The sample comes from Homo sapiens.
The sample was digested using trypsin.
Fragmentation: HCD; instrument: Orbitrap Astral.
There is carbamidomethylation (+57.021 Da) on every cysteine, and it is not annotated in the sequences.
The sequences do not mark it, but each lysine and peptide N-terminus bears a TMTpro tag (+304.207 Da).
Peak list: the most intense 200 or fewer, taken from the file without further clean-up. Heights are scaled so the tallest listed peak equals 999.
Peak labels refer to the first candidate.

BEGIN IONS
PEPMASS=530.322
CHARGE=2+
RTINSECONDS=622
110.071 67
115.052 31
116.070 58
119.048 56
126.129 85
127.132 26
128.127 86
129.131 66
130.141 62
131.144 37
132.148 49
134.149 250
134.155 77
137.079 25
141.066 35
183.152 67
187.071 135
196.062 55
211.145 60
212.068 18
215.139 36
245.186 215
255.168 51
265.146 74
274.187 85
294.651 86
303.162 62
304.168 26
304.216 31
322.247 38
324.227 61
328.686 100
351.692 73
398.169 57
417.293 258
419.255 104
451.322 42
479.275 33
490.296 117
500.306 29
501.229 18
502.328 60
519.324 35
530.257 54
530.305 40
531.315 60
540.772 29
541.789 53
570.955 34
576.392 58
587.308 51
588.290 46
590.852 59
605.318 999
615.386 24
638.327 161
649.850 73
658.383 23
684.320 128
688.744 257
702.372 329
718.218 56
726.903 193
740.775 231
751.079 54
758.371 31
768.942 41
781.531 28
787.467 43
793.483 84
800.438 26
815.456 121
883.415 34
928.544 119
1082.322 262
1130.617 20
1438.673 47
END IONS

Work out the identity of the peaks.
126.129 is reporter; 127.132 is reporter; 128.127 is reporter; 129.131 is reporter; 130.141 is reporter; 131.144 is reporter; 132.148 is reporter; 134.149 is reporter; 134.155 is reporter; 245.186 is y2; 324.227 is PIL internal; 419.255 is b1; 490.296 is b2; 587.308 is b3-H2O; 588.290 is b3-NH3; 605.318 is b3; 702.372 is b4; 787.467 is a5; 815.456 is b5; 928.544 is b6

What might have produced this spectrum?
NADPILI
Estimated probability: 99%
Alternative assignments: none found

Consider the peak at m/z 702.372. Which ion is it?
The peak at m/z 702.372 is assigned to b4, which represents the first 4 residues (NADP), charge 1+.

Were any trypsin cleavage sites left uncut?
No missed sites.